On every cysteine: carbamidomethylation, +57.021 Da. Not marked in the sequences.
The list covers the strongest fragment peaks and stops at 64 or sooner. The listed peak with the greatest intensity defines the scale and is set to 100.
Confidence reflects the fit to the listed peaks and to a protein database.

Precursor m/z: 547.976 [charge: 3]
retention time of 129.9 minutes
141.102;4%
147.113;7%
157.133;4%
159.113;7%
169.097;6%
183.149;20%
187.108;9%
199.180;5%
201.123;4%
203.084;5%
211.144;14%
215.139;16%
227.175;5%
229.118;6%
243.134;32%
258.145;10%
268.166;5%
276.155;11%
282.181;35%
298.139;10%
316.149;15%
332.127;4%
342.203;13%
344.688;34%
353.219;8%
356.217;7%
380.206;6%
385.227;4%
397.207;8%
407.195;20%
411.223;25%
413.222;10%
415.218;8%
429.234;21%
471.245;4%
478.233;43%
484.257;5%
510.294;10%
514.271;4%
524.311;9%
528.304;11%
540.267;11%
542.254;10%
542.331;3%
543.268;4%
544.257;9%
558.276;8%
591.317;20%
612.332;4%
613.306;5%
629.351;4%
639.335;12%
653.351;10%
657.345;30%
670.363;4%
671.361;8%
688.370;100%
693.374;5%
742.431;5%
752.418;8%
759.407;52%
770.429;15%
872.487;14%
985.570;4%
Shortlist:
* IEVSVELIAPIAMEK: confident
Mods: none | Calculated mass: 1640.9059 Da | Explained intensity: 85% | Cleavages seen: 13 of 14 | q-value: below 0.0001 | Protein's organism: Bdellovibrio bacteriovorus | Measured neutral mass: 1640.906 Da | Order not shown by the fragments: I1-E2
What each peak is: 688.370 (y6); 759.407 (y7); 478.233 (y4); 282.181 (int(IAP)); 344.688 (y6²⁺); 243.134 (b2); 657.345 (b6); 411.223 (b4-H2O); 429.234 (b4); 407.195 (y3); 183.149 (int(PI-CO)); 591.317 (y5); 215.139 (a2); 316.149 (int(EVS)); 770.429 (b7); 211.144 (int(PI)); 872.487 (y8); 342.203 (b3); 639.335 (b6-H2O); 276.155 (y2); 528.304 (b5); 298.139 (int(EVS-H2O)); 413.222 (int(PIAM)); 258.145 (y2-H2O); 510.294 (b5-H2O); 187.108 (int(VS)); 353.219 (int(APIA)); 752.418 (b7-H2O); 415.218 (int(EVSV)); 356.217 (int(ELI)); 147.113 (y1); 159.113 (int(VS-CO)); 169.097 (int(AP)); 380.206 (y7²⁺); 229.118 (int(EV)); 227.175 (int(LI)); 203.084 (int(AM)); 742.431 (a7); 199.180 (int(LI-CO)); 670.363 (y6-H2O); 141.102 (int(AP-CO)); 629.351 (a6); 201.123 (int(EV-CO)); 985.570 (y9); 332.127 (int(AME))

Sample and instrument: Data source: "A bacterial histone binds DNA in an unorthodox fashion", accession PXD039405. Conditions of this sample: organism: Bdellovibrio bacteriovorus; material: cells; extract: whole cell extract; method: Q Exactive, HCD, 120 min gradient. Proteolysis was carried out with trypsin. Ions fragmented via HCD.